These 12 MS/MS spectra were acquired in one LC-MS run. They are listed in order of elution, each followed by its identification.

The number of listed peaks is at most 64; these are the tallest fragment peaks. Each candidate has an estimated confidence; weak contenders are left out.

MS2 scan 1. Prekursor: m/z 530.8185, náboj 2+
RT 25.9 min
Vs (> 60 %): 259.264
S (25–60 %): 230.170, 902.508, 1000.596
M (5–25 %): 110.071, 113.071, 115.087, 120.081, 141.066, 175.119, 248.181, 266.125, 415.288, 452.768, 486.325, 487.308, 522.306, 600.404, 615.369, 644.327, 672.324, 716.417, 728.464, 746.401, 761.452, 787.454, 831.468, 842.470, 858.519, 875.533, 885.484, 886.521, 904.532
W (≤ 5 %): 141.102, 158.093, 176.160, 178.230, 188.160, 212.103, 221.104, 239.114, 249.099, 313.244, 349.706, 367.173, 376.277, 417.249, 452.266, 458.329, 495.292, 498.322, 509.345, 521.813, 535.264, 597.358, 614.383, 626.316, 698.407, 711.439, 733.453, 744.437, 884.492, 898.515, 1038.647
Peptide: [TMT6plex]-SGLQTAVR
Confidence in the match: 0.90
Not ruled out: none
Mods: a TMT 6/10/11-plex tag on the N-terminus | Elemental formula: C42[13C]4H82N13[15N]O14 | Mass error: -1.4 ppm | Protein match: Probable glycolate oxidase iron-sulfur subunit (glcF, P94534) | Location: 146-153
Peak labels: 230.170: tag ion, 175.119: y1, 716.417: b5, 522.306: precursor-NH3^2, 787.454: b6, 615.369: b4, 487.308: b3, 886.521: b7, 521.813: precursor-H2O^2, 744.437: y7, 158.093: y1-NH3, 597.358: b4-H2O, 698.407: b5-H2O

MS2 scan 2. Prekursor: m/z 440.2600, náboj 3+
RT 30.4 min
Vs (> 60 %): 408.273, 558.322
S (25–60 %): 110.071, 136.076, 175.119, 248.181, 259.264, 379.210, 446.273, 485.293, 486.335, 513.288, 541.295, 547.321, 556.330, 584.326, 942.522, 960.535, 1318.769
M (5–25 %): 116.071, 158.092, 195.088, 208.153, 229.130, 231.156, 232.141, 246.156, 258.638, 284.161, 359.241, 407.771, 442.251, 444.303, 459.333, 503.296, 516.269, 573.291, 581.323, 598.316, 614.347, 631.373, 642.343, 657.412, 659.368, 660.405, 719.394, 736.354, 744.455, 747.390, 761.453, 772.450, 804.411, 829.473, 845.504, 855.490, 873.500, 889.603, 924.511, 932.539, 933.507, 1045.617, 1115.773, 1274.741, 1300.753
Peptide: [TMT6plex]-RGDTLTSIAR
Confidence in the match: 0.99
Not ruled out: none
Mods: a TMT 6/10/11-plex tag on the N-terminus | Elemental formula: C52[13C]4H100N17[15N]O18 | Mass error: +1.1 ppm
Peak labels: 558.322: b3, 175.119: y1, 1318.769: precursor, 547.321: y5, 960.535: b7, 942.522: b7-H2O, 541.295: b3-NH3, 446.273: y4, 932.539: a7, 642.343: b4-NH3, 744.455: a5, 761.453: y7, 855.490: b6-H2O, 659.368: b4, 873.500: b6, 631.373: a4, 158.092: y1-NH3, 229.130: y2-NH3, 772.450: b5, 660.405: y6, 246.156: y2, 933.507: y9, 359.241: y3, 845.504: a6

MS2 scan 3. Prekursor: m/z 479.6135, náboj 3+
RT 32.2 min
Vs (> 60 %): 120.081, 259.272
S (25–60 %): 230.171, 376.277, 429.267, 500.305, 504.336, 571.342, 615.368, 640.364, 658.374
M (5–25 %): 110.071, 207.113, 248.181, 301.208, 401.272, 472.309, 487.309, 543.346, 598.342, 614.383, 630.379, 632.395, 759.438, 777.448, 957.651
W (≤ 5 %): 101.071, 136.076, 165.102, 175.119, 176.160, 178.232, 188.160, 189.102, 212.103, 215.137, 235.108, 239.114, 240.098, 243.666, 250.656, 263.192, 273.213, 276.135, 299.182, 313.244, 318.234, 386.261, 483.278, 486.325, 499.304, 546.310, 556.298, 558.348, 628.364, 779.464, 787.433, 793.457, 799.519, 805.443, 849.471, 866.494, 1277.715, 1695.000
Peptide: [TMT6plex]-AQAASFQQK[TMT6plex]
Confidence in the match: 0.99
Not ruled out: none
Mods: a TMT 6/10/11-plex tag on the N-terminus and a TMT 6/10/11-plex tag on K9 | Elemental formula: C58[13C]8H107N15[15N]2O18 | Mass error: -0.2 ppm | Protein match: Uroporphyrinogen-III synthase (hemD, P21248) | Location: 19-27
Peak labels: 120.081: F immonium, 500.305: b3, 376.277: y1, 571.342: b4, 658.374: b5, 640.364: b5-H2O, 429.267: b2, 504.336: y2, 230.171: tag ion, 615.368: y3-NH3, 487.309: y2-NH3, 614.383: y3-H2O, 632.395: y3, 472.309: a3, 630.379: a5, 301.208: b1, 207.113: internal SF-CO, 543.346: a4, 401.272: a2, 777.448: a6, 805.443: b6, 101.071: Q immonium, 486.325: y2-H2O, 787.433: b6-H2O, 273.213: a1, 276.135: internal FQ, 779.464: y4, 866.494: y5, 235.108: internal SF, 849.471: y5-NH3, 483.278: b3-NH3

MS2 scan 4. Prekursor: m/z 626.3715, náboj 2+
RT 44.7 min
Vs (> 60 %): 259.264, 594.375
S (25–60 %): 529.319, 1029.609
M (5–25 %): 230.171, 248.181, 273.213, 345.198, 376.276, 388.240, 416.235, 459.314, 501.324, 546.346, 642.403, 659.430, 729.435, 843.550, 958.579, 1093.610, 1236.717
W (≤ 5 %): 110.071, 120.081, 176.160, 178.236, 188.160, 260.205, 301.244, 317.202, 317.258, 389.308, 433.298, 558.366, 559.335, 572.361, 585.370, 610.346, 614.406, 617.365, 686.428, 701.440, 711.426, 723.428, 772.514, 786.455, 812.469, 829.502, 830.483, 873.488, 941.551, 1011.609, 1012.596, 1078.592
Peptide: [TMT6plex]-DALLSM[Oxidation]K[TMT6plex]
Confidence in the match: 0.99
Not ruled out: none
Mods: a TMT 6/10/11-plex tag on the N-terminus, oxidation on M6 and a TMT 6/10/11-plex tag on K7 | Elemental formula: C49[13C]8H100N10[15N]2O16S | Mass error: -2.0 ppm | Protein match: Uncharacterized protein YhcC (yhcC, P54587) | Location: 114-120
Peak labels: 594.375: precursor-CH4SO^2, 529.319: b3, 230.171: tag ion, 642.403: b4, 416.235: b2, 546.346: y3-CH4SO, 659.430: y4-CH4SO, 345.198: b1, 376.276: y1, 843.550: y6-CH4SO, 729.435: b5, 501.324: a3, 459.314: y2-CH4SO, 388.240: a2, 772.514: y5-CH4SO, 701.440: a5, 614.406: a4, 812.469: b6-CH4SO, 317.202: a1, 711.426: b5-H2O, 723.428: y4, 617.365: precursor-H2O^2, 610.346: y3

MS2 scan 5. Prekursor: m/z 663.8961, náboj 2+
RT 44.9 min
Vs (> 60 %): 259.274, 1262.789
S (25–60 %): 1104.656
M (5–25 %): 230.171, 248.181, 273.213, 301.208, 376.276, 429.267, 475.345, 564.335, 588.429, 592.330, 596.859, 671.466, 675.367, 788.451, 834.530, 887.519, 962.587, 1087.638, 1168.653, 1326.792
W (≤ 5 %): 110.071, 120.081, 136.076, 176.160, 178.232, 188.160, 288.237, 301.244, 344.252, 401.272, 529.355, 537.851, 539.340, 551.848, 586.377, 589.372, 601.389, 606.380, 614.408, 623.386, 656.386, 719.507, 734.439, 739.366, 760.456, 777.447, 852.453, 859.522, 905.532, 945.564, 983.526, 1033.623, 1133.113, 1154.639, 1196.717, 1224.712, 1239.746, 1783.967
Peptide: [TMT6plex]-AQYM[Oxidation]LVK[TMT6plex]
Confidence in the match: 0.99
Not ruled out: none
Mods: a TMT 6/10/11-plex tag on the N-terminus, oxidation on M4 and a TMT 6/10/11-plex tag on K7 | Elemental formula: C55[13C]8H105N11[15N]2O15S | Mass error: -0.5 ppm | Protein match: ATP-dependent DNA helicase PcrA (pcrA, O34580) | Location: 231-237
Peak labels: 230.171: tag ion, 564.335: a3, 376.276: y1, 429.267: b2, 1326.792: precursor, 788.451: b5-CH4SO, 301.208: b1, 675.367: b4-CH4SO, 592.330: b3, 671.466: y4-CH4SO, 834.530: y5-CH4SO, 887.519: b6-CH4SO, 475.345: y2, 273.213: a1, 588.429: y3, 962.587: y6-CH4SO, 401.272: a2, 739.366: b4, 136.076: Y immonium, 852.453: b5

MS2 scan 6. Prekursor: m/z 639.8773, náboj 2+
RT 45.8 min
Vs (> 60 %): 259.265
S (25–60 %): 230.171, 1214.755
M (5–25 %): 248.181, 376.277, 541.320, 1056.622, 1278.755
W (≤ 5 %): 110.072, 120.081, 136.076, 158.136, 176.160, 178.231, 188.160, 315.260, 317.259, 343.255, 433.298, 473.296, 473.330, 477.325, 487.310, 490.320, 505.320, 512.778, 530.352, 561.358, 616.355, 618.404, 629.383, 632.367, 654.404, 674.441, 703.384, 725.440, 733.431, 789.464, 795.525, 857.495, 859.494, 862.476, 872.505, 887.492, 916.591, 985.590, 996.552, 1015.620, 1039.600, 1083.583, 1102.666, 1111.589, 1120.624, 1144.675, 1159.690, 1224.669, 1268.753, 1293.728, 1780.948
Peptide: [TMT6plex]-LM[Oxidation]DIANK[TMT6plex]
Confidence in the match: 0.90
Not ruled out: none
Mods: a TMT 6/10/11-plex tag on the N-terminus, oxidation on M2 and a TMT 6/10/11-plex tag on K7 | Elemental formula: C50[13C]8H101N11[15N]2O16S | Mass error: -1.5 ppm | Protein match: HTH-type transcriptional regulator TnrA (tnrA, Q45666) | Location: 59-65
Peak labels: 230.171: tag ion, 376.277: y1, 1278.755: precursor, 541.320: b3-CH4SO, 872.505: y6-CH4SO, 315.260: a1, 674.441: y4, 343.255: b1, 561.358: y3, 490.320: y2, 725.440: b5-CH4SO, 654.404: b4-CH4SO, 789.464: y5, 473.296: y2-NH3

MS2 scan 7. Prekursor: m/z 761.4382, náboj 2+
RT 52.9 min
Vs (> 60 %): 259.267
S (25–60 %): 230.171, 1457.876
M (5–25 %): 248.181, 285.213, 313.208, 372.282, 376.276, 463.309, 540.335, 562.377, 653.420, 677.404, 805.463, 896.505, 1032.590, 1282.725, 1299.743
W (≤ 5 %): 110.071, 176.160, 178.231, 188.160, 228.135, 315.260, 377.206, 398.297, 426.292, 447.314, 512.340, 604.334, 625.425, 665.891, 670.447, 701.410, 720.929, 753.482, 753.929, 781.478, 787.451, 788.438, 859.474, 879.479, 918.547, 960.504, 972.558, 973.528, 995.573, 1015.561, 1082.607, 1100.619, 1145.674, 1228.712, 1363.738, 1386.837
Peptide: [TMT6plex]-M[Oxidation]INLQDVSK[TMT6plex]
Confidence in the match: 0.99
Not ruled out: none
Mods: a TMT 6/10/11-plex tag on the N-terminus, oxidation on M1 and a TMT 6/10/11-plex tag on K9 | Elemental formula: C60[13C]8H118N14[15N]2O20S | Mass error: -1.3 ppm | Protein match: Methionine import ATP-binding protein MetN (metN, O32169) | Location: 1-9
Peak labels: 230.171: tag ion, 896.505: b6-CH4SO, 562.377: y3, 540.335: b3-CH4SO, 463.309: y2, 376.276: y1, 677.404: y4, 1032.590: y7, 805.463: y5, 653.420: b4-CH4SO, 918.547: y6, 995.573: b7-CH4SO, 426.292: b2-CH4SO, 781.478: b5-CH4SO, 377.206: b1, 1145.674: y8, 788.438: y5-NH3, 1082.607: b8-CH4SO, 960.504: b6, 604.334: b3, 1015.561: y7-NH3, 787.451: y5-H2O

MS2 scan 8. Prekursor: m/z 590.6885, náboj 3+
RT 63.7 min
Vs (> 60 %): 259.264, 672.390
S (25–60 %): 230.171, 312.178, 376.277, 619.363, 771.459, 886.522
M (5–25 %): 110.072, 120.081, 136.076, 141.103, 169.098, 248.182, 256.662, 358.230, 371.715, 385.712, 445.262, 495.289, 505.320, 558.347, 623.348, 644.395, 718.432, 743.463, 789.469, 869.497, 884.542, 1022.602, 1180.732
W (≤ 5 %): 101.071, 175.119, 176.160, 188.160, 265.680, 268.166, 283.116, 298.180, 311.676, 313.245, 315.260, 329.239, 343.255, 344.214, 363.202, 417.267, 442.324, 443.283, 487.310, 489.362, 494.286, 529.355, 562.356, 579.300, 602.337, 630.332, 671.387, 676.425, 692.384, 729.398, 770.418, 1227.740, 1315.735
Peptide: [TMT6plex]-NTLNVLPAVNEK[TMT6plex]
Confidence in the match: 0.99
Not ruled out: none
Mods: a TMT 6/10/11-plex tag on the N-terminus and a TMT 6/10/11-plex tag on K12 | Elemental formula: C73[13C]8H138N18[15N]2O23 | Mass error: -0.9 ppm | Protein match: Adenine deaminase (adeC, P39761) | Location: 249-260
Peak labels: 672.390: b4, 771.459: b5, 886.522: y6, 230.171: tag ion, 376.277: y1, 619.363: y3, 558.347: b3, 445.262: b2, 743.463: a5, 718.432: y4, 884.542: b6, 169.098: internal PA, 505.320: y2, 789.469: y5, 644.395: a4, 141.103: internal PA-CO, 869.497: y6-NH3, 344.214: b1, 602.337: y3-NH3, 487.310: y2-H2O, 268.166: internal PAV, 417.267: a2

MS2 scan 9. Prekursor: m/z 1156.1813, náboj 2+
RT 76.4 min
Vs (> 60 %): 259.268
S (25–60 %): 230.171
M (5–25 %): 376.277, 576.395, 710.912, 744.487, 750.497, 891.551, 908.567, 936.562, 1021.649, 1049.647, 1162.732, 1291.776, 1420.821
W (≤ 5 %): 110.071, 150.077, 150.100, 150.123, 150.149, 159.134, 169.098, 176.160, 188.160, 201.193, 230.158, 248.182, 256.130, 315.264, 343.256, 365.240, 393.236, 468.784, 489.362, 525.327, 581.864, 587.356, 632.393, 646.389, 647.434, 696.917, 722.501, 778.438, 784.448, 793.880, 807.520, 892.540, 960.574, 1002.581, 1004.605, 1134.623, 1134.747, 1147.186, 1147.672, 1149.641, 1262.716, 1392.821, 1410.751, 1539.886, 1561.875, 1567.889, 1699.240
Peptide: [TMT6plex]-YK[TMT6plex]GEIIEEFPASLK[TMT6plex]
Confidence in the match: 0.99
Not ruled out: none
Mods: a TMT 6/10/11-plex tag on the N-terminus, a TMT 6/10/11-plex tag on K2 and a TMT 6/10/11-plex tag on K14 | Elemental formula: C100[13C]12H178N19[15N]3O29 | Mass error: +1.6 ppm | Protein match: Adenylosuccinate synthetase (purA, P29726) | Location: 348-361
Peak labels: 230.171: tag ion, 744.487: y5, 936.562: b4, 376.277: y1, 1049.647: b5, 1420.821: b8, 710.912: b8^2, 576.395: y3, 1291.776: b7, 908.567: a4, 1021.649: a5, 750.497: b2, 1162.732: b6, 891.551: y6, 489.362: y2, 646.389: b7^2, 1567.889: b9, 722.501: a2, 784.448: b9^2, 393.236: b1, 1392.821: a8, 1149.641: y8, 807.520: b3, 1539.886: a9, 365.240: a1, 1147.186: precursor-H2O^2, 1147.672: precursor-NH3^2, 1561.875: y12, 256.130: internal PAS, 647.434: y4, 169.098: internal PA, 1002.581: y7-H2O

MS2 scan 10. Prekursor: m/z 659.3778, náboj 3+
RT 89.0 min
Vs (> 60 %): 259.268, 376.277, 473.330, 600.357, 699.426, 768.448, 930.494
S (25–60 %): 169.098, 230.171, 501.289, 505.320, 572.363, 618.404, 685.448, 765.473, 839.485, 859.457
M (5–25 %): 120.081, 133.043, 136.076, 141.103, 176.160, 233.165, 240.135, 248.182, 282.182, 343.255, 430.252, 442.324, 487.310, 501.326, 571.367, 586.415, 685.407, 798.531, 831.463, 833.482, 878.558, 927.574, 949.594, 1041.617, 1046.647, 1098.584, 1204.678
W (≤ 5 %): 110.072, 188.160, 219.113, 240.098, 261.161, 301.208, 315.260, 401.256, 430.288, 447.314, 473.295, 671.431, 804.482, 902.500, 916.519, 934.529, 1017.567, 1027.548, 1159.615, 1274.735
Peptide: [TMT6plex]-AEAVVC[Carbamidomethyl]APALFLEK[TMT6plex]
Confidence in the match: 0.90
Not ruled out: none
Mods: a TMT 6/10/11-plex tag on the N-terminus, carbamidomethylation on C6 and a TMT 6/10/11-plex tag on K14 | Elemental formula: C85[13C]8H152N18[15N]2O24S | Mass error: -5.2 ppm | Protein match: Triosephosphate isomerase (tpiA, P27876) | Location: 36-49
Peak labels: 600.357: b4, 930.494: b7, 699.426: b5, 376.277: y1, 505.320: y2, 765.473: y4, 618.404: y3, 572.363: a4, 859.457: b6, 230.171: tag ion, 501.289: b3, 169.098: internal AP, 120.081: F immonium, 1046.647: y7, 878.558: y5, 831.463: a6, 282.182: internal PAL, 1098.584: b9, 141.103: internal AP-CO, 133.043: C(cam) immonium, 430.252: b2, 949.594: y6, 233.165: internal LF-CO, 487.310: y2-H2O, 240.135: internal APA, 902.500: a7, 261.161: internal LF, 671.431: a5, 473.295: a3, 1027.548: b8, 301.208: b1

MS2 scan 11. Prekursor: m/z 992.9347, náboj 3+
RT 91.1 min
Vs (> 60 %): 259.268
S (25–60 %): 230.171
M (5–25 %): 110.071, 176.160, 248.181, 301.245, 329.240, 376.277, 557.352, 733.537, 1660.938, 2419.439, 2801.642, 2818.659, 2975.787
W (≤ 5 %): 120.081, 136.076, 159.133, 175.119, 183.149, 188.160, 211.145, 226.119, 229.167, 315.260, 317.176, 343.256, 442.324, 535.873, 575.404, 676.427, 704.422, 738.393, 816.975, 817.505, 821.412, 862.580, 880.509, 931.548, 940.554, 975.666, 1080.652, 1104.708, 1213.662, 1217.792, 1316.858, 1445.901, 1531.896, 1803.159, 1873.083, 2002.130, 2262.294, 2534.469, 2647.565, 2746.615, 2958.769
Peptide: [TMT6plex]-VIDFINNEK[TMT6plex]EVLEIEK[TMT6plex]K[TMT6plex]
Confidence in the match: 0.99
Not ruled out: none
Mods: a TMT 6/10/11-plex tag on the N-terminus, a TMT 6/10/11-plex tag on K9, a TMT 6/10/11-plex tag on K16 and a TMT 6/10/11-plex tag on K17 | Elemental formula: C125[13C]16H234N26[15N]4O38 | Mass error: +3.5 ppm | Protein match: Lon protease 1 (lon1, P37945) | Location: 194-210
Peak labels: 230.171: tag ion, 557.352: b3, 376.277: y1, 329.240: b1, 1660.938: b10, 301.245: a1, 733.537: y2, 120.081: F immonium, 704.422: b4, 2002.130: b13, 442.324: b2, 862.580: y3, 1217.792: y6, 1531.896: b9, 1104.708: y5, 975.666: y4, 1873.083: b12, 817.505: b5, 1803.159: y9, 931.548: b6, 880.509: b11^2, 1316.858: y7, 676.427: a4, 1445.901: y8, 1080.652: y12^2

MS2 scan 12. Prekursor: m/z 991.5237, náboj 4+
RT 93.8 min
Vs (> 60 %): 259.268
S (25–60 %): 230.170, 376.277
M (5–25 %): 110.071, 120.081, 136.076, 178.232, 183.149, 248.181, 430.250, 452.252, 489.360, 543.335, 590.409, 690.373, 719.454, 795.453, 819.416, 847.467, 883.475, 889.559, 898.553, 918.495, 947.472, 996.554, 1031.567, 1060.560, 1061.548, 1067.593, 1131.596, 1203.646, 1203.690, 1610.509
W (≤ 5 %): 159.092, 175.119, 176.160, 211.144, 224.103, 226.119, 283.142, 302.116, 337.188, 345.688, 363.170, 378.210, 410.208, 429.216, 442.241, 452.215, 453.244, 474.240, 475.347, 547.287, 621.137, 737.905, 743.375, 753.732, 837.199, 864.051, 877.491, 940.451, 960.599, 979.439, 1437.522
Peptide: [TMT6plex]-AEIM[Oxidation]EQIAPSGPIYQAGTLSGNPLAM[Oxidation]TAGLETLK[TMT6plex]
Confidence in the match: 0.90
Not ruled out: none
Mods: a TMT 6/10/11-plex tag on the N-terminus, oxidation on M4, oxidation on M26 and a TMT 6/10/11-plex tag on K34 | Elemental formula: C168[13C]8H290N40[15N]2O56S2 | Mass error: -3.3 ppm | Protein match: Glutamate-1-semialdehyde 2,1-aminomutase (hemL, P30949) | Location: 283-316
Peak labels: 376.277: y1, 230.170: tag ion, 1131.596: b8, 947.472: b6, 719.454: y4, 690.373: b4, 1067.593: b8-CH4SO, 543.335: b3, 889.559: y6, 590.409: y3, 819.416: b5, 1060.560: b7, 489.360: y2, 883.475: b6-CH4SO, 430.250: b2, 996.554: b7-CH4SO, 136.076: Y immonium, 452.252: internal PSGPI, 960.599: y7, 363.170: internal YQA, 429.216: internal PLAM[Oxidation]

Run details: The specimen is from Bacillus subtilis PY79. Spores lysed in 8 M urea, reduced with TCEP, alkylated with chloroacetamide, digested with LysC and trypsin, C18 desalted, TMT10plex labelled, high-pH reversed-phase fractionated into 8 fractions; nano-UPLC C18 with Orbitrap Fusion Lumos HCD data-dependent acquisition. The sample was digested using trypsin.